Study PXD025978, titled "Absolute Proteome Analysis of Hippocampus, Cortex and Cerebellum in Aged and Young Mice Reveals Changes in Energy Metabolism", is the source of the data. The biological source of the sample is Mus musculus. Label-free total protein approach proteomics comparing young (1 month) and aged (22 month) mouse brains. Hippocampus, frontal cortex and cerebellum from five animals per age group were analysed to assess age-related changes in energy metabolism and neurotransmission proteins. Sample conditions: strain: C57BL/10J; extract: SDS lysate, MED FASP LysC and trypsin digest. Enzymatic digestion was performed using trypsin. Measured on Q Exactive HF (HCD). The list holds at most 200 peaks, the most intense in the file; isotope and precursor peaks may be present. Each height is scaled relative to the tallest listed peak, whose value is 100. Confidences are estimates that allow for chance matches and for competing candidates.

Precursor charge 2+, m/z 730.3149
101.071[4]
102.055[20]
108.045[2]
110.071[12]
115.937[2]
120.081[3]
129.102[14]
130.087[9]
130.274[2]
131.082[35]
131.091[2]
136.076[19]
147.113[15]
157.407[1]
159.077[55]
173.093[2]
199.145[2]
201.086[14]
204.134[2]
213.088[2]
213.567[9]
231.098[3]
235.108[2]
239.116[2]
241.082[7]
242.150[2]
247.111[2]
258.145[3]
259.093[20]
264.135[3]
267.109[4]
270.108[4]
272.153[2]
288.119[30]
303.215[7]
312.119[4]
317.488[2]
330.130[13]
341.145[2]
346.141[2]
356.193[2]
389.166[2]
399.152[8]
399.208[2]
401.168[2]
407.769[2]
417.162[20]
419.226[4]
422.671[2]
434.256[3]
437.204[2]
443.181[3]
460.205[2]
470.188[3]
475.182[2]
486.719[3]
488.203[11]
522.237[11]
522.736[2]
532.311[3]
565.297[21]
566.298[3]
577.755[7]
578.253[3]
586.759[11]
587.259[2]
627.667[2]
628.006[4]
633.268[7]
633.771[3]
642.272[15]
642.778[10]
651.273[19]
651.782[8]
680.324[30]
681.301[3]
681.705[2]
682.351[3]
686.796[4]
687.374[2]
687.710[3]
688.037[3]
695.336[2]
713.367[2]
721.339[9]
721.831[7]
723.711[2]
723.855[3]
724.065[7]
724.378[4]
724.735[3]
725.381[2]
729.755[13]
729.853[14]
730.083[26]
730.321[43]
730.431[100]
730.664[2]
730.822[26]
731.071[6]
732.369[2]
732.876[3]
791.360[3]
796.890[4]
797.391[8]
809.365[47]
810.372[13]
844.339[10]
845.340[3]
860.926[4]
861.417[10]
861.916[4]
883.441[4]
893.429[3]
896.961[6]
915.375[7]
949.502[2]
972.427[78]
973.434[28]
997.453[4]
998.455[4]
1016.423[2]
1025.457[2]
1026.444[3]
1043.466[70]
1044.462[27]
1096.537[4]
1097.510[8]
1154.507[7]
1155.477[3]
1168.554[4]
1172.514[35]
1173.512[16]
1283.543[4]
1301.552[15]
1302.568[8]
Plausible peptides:
1. SAEEAYEDMMRK: 0.99
Modified residues: none
Molecular formula: C59H94N16O23S2
Monoisotopic mass: 1458.6119 Da
Explained intensity: 61%
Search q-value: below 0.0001
Protein: Protein bassoon (Bsn, O88737)
Residues: 1193-1204
Organism: Mus musculus
Precursor neutral mass: 1458.615 Da
Marked peaks:
y7: 972.427
y8: 1043.466
b2: 159.077
y6: 809.365
a2: 131.082
y9: 1172.514
y5: 680.324
b3: 288.119
y7 iso1: 973.434
y8 iso1: 1044.462
y4: 565.297
int(EE): 259.093
immonium E: 102.055
b4: 417.162
immonium Y: 136.076
y9 iso1: 1173.512
y1: 147.113
y10-18(2+): 642.272
y10: 1301.552
y1-18: 129.102
int(AE): 201.086
int(AEE): 330.130
y6 iso1: 810.372
y8(2+): 522.237
b5: 488.203
y9(2+): 586.759
y10-18(2+) iso1: 642.778
y1-17: 130.087
b4-18: 399.152
int(EE-18): 241.082
y9-18(2+): 577.755
y2: 303.215
y9-18: 1154.507
y11(2+): 686.796
int(AEE-18): 312.119
b3-18: 270.108
y10-18: 1283.543
y3: 434.256
y9-17: 1155.477
y9-18(2+) iso1: 578.253
y4 iso1: 566.298
y7(2+): 486.719
b5-18: 470.188
int(EE-28): 231.098
y6-18: 791.360
y8-17: 1026.444
y9(2+) iso1: 587.259
y8-18: 1025.457
int(AE-28): 173.093
int(AY): 235.108
a5: 460.205
a4: 389.166
y8(2+) iso1: 522.736
int(AEEA): 401.168
y1-17 iso1: 131.091